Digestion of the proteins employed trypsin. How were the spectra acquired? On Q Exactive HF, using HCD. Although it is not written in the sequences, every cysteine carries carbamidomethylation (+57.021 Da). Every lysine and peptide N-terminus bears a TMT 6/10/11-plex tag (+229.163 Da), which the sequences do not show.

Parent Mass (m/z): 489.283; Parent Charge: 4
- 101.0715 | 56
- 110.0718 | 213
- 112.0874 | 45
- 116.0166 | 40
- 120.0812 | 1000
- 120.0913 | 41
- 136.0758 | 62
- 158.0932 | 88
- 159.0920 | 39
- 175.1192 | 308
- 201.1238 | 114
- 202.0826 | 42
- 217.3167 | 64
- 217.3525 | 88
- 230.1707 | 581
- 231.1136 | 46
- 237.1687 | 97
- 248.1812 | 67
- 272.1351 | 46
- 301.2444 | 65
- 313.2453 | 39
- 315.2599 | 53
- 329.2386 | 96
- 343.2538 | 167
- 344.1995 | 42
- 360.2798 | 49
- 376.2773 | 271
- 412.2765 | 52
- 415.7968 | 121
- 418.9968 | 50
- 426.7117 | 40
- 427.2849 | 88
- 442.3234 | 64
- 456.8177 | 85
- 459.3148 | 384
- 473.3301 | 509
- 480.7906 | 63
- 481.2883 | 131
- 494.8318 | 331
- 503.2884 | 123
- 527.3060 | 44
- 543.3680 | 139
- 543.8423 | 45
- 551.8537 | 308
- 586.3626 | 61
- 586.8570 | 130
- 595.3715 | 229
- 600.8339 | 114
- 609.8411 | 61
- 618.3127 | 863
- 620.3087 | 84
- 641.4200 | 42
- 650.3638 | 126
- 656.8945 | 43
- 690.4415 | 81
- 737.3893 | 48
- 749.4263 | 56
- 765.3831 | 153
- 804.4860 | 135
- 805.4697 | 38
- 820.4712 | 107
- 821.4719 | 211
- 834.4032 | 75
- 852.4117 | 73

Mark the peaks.
376.2773 y1+ +K
473.3301 y2+ +P
237.1687 y2++
415.7968 y3++ +K
459.3148 y4++ +S
494.8318 y5++ +A
551.8537 y6++ +N
595.3715 y7++ +S
343.2538 b1+ +I
503.2884 b2+ +C
618.3127 b3+ +D
765.3831 b4+ +F
852.4117 b5+ +S
586.3626 y7-H2O++
586.8570 y7-NH3++
834.4032 b5-H2O+
315.2599 a1+
737.3893 a4+
202.0826 internal-SN
120.0812 F immonium
230.1707 intact tag

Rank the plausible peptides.
  ICDFSNASKPK: 99%

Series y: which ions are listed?
y1, y2, y3, y4, y5, y6 and y7.

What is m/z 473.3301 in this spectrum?
m/z 473.3301 = y2+; the last 2 residues (PK), charge 1+.

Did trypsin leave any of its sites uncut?
No site was missed.